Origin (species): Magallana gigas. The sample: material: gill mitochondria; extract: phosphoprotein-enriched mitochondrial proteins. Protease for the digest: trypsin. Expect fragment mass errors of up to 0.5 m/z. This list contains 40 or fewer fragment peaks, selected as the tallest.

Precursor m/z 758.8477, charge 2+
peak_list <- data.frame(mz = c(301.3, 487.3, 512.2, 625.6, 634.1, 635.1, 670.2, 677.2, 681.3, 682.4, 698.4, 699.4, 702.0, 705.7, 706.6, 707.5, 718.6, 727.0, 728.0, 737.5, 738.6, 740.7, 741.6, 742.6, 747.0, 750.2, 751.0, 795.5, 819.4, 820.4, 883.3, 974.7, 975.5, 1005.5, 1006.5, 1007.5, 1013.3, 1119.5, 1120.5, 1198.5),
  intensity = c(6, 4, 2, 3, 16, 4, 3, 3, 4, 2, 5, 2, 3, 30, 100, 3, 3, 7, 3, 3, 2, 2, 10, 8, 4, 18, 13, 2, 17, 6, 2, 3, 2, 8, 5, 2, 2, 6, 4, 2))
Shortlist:
1. YSFNWNAM(+15.99)SVGPK: almost certain
Formula: C69H97N17O20S
Calculated monoisotopic mass: 1515.6816 Da
Backbone bonds with an ion: 7 of 12
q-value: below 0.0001
Measured neutral mass: 1515.681 Da
Assignments: 301.3 -> y3, 487.3 -> y5, 512.2 -> b4, 634.1 -> y11++ or y6, 670.2 -> a5, 681.3 -> b5-NH3, 682.4 -> b5-NH3 M+1, 698.4 -> b5, 699.4 -> b5 M+1, 705.7 -> y7, 795.5 -> b6-NH3, 819.4 -> y8, 820.4 -> y8 M+1, 883.3 -> b7, 1005.5 -> y9, 1006.5 -> y9 M+1, 1013.3 -> b8-NH3, 1119.5 -> y10, 1120.5 -> y10 M+1, 1198.5 -> b10-H2O